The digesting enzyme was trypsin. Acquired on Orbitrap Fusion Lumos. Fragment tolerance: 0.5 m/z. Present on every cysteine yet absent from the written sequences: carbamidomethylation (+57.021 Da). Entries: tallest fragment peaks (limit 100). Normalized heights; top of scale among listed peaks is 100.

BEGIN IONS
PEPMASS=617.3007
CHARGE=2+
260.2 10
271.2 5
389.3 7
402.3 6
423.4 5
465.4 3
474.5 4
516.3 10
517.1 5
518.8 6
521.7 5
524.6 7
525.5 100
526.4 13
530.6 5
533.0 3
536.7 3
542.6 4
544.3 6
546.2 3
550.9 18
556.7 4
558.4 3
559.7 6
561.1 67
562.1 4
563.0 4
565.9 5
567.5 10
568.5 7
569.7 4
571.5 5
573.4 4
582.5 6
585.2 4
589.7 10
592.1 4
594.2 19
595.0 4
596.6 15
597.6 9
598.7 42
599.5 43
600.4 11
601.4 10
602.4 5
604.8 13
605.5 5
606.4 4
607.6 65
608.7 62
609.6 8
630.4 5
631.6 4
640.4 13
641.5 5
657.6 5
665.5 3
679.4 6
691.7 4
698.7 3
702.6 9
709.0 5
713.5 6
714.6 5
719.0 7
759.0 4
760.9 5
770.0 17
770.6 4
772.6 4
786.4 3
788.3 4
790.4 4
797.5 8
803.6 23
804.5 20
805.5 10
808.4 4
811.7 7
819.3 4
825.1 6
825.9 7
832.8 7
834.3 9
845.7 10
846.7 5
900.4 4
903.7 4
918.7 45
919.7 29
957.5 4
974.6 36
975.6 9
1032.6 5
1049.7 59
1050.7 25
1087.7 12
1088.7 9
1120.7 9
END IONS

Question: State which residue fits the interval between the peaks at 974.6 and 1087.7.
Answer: The residue mass of leucine or isoleucine (L/I) is 113.1, which matches the gap of 113.1.

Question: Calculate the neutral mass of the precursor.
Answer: Taking the proton mass 1.00728 off the m/z and then multiplying by 2 gives 1232.587 Da.

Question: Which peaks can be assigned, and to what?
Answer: 260.2 y2 | 389.3 y3 | 525.5 y8++ | 561.1 y9++ | 594.2 b5 | 640.4 y5 | 641.5 y5 isotope | 803.6 y6 | 845.7 b7 | 846.7 b7 isotope | 918.7 y7 | 919.7 y7 isotope | 957.5 b8-NH3 | 974.6 b8 | 975.6 b8 isotope | 1032.6 y8-NH3 | 1049.7 y8 | 1050.7 y8 isotope | 1087.7 b9 | 1088.7 b9 isotope | 1120.7 y9

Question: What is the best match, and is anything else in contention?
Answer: LAMDYNHEIK
Assignment confidence: almost certain

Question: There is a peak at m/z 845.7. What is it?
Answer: m/z 845.7 corresponds to b7, i.e. the first 7 residues (LAMDYNH), charge 1+.

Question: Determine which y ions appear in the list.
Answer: y2, y3, y5, y6, y7, y8 and y9.

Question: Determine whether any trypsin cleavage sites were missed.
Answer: There are none.

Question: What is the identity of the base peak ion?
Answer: m/z 525.5 represents y8++, namely the last 8 residues (MDYNHEIK), charge 2+.